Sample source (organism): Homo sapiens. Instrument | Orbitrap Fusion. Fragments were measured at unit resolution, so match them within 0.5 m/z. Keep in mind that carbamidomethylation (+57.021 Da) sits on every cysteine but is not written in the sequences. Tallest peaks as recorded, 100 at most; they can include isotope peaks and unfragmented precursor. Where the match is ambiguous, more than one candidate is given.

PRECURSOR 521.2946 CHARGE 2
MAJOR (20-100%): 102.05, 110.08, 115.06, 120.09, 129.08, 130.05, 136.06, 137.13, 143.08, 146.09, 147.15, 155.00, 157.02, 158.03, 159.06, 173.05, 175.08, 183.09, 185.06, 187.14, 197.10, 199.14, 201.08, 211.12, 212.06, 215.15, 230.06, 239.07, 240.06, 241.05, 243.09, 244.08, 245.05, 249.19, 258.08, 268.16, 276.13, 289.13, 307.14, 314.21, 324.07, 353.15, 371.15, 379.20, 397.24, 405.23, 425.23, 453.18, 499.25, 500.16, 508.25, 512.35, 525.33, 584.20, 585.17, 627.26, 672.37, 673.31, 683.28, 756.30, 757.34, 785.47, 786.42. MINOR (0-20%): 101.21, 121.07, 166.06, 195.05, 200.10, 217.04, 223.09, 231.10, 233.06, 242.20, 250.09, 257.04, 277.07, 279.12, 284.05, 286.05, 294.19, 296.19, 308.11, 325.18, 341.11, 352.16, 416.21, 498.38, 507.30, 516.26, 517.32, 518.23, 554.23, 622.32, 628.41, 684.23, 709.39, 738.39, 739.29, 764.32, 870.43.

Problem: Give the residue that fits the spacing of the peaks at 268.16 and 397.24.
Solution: Gap of 129.08 observed, consistent with residue mass 129.04 for glutamate (E).

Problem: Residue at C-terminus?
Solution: Residue: lysine (K).

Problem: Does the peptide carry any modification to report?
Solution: Yes. On the peptide: a heavy SILAC label on K8.

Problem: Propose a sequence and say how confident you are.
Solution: QQLFQELK[Label:13C(6)15N(2)]
Estimated probability: 99%

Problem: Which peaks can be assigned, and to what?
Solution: 155.00 (y1+), 268.16 (y2+), 397.24 (y3+), 525.33 (y4+), 672.37 (y5+), 785.47 (y6+), 257.04 (b2+), 137.13 (y1-H2O+), 239.07 (b2-H2O+), 240.06 (b2-NH3+), 352.16 (b3-H2O+), 353.15 (b3-NH3+), 627.26 (b5-H2O+), 870.43 (b7-NH3+), 512.35 (parent-H2O++), 120.09 (immonium F), 673.31 (y5+ isotope)